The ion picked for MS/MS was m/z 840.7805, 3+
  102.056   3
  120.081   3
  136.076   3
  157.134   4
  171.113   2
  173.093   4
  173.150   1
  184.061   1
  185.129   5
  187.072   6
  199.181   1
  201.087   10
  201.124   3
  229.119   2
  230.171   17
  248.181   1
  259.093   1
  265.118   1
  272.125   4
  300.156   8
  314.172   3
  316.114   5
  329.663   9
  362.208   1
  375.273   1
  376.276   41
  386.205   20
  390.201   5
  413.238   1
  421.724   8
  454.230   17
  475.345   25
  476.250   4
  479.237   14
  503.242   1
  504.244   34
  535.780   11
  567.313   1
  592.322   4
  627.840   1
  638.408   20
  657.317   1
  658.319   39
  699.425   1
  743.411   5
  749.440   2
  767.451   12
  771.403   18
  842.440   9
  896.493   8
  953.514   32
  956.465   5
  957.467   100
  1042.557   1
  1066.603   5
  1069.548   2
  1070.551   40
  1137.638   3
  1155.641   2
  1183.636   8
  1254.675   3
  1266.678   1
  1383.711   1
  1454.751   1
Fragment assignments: 376.276 -> y1 +K(+229.16), 475.345 -> y2 +V, 638.408 -> y3 +Y, 767.451 -> y4 +E, 896.493 -> y5 +E, 953.514 -> y6 +G, 1066.603 -> y7 +I, 1137.638 -> y8 +A, 1266.678 -> y9 +E, 390.201 -> b1 +(+229.16)-C(+57.02), 504.244 -> b2 +N, 658.319 -> b4 +PG, 771.403 -> b5 +L, 842.440 -> b6 +A, 957.467 -> b7 +D, 1070.551 -> b8 +L, 1183.636 -> b9 +I, 1254.675 -> b10 +A, 1383.711 -> b11 +E, 1454.751 -> b12 +A, 749.440 -> y4-H2O, 362.208 -> a1, 476.250 -> a2, 743.411 -> a5, 1042.557 -> a8, 1155.641 -> a9, 157.134 -> int LA-CO, 171.113 -> int GL, 173.093 -> int AE-CO, 185.129 -> int LA, 187.072 -> int AD, 201.087 -> int AE, 201.124 -> int DL-CO, 229.119 -> int DL, 259.093 -> int EE, 272.125 -> int AEA, 300.156 -> int LAD, 314.172 -> int IAE, 316.114 -> int GEE, 413.238 -> int LADL, 454.230 -> int PGLAD, 567.313 -> int PGLADL, 102.056 -> imm(E), 136.076 -> imm(Y), 230.171 -> whole tag
Putative peptide: (+229.16)-C(+57.02)NPGLADLIAEAIGEEYVK(+229.16)
Assignment confidence: high, 99%
Elemental formula: C106[13C]8H184N24[15N]2O35S; Calculated monoisotopic mass: 2519.3347 Da; Mass error: -6.0 ppm; Cleavages seen: 17 of 18; From protein: Glycogen phosphorylase, liver form isoform X2 (pygl, A0AC58H0W7); Location: 505-523; Organism: Danio rerio; Termini: one end was not made by the enzyme; Order not fixed by the main ion series: P3-G4

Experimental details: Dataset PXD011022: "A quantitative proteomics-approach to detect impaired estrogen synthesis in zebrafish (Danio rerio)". organism=Danio rerio. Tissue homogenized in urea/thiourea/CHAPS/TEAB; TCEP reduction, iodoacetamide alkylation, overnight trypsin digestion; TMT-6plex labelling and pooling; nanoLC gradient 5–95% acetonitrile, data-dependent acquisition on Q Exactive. Conditions of this sample: material: liver; time: 21 days exposure. Digestion: trypsin. Source instrument: Q Exactive.